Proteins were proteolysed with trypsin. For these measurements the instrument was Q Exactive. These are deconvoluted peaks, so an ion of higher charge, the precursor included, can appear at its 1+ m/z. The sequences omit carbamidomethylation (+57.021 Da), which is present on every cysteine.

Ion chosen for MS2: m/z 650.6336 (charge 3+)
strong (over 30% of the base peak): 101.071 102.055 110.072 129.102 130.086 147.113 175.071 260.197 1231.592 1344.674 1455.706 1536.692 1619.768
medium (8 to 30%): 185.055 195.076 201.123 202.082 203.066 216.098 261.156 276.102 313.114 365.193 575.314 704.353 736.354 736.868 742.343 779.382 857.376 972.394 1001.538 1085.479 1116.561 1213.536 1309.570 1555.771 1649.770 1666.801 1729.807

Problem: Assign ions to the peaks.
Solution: {"y(2)": 260.20, "y(1)": 147.11, "imm(Q)": 101.07, "y(1)-H2O": 129.10, "y(11)": 1231.59, "y(12)": 1344.67, "y(13)-NH3": 1455.71, "y(14)": 1619.77, "y(1)-NH3": 130.09, "a(2)": 175.07, "y(14)-CH4SO": 1555.77, "y(9)": 1001.54, "y(13)++": 736.87, "y(15)-H2O": 1729.81, "b(3)-H2O": 313.11, "y(10)": 1116.56, "int(QM[Oxidation])": 276.10, "int(SQ)": 216.10, "b(2)-H2O": 185.06, "b(2)": 203.07}

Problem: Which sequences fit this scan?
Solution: {"DSQM[Oxidation]QLDDALRGNDDLK": "very strong"}

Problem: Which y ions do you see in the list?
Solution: y1, y2, y9, y10, y11, y12, y13 and y14.